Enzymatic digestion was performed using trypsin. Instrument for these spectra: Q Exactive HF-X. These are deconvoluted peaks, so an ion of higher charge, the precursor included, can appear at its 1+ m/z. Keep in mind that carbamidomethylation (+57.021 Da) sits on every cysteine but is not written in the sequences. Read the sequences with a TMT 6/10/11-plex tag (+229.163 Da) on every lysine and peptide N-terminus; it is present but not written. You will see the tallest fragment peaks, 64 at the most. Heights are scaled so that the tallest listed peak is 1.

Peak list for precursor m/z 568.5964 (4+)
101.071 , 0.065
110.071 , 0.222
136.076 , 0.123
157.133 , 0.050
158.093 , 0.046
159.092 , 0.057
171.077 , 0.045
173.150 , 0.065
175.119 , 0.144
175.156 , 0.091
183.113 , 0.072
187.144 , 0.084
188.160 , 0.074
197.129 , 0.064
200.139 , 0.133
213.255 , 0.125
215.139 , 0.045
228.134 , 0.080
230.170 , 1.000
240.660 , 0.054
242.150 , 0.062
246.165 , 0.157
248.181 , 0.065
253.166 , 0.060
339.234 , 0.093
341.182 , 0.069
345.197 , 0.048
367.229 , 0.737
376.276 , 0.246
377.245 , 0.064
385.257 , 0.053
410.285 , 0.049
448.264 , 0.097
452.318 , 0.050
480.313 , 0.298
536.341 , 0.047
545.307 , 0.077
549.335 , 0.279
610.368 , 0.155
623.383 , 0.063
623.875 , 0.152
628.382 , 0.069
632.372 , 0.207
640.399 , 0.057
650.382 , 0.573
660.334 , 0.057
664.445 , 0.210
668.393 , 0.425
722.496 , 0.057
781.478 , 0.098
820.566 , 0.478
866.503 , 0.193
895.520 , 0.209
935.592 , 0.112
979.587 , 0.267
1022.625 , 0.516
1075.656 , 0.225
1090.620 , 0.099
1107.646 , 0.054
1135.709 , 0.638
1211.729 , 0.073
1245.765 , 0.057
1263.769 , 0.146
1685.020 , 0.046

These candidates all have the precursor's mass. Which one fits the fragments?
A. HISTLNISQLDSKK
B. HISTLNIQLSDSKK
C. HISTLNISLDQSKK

Candidate B: HISTLNIQLSDSKK. Matched fragment ions of the b and y series: 11 for A, 13 for B and 10 for C.

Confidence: very strong
Fragment matches:
y1	376.276
y3	820.566
y4	935.592
y5	1022.625
y6	1135.709
y7	1263.769
b1	367.229
b2	480.313
b2++	240.660
b4	668.393
b5	781.478
b6	895.520
b6++	448.264
y7-H2O	1245.765
y7-H2O++	623.383
y7-NH3++	623.875
b3-H2O	549.335
b4-H2O	650.382
a1	339.234
a2	452.318
a4	640.399
TL-CO internal	187.144
TL-H2O internal	197.129
LN-CO internal	200.139
TL internal	215.139
LN internal	228.134
IQ internal	242.150
imm(Q)	101.071
imm(H)	110.071
intact tag	230.170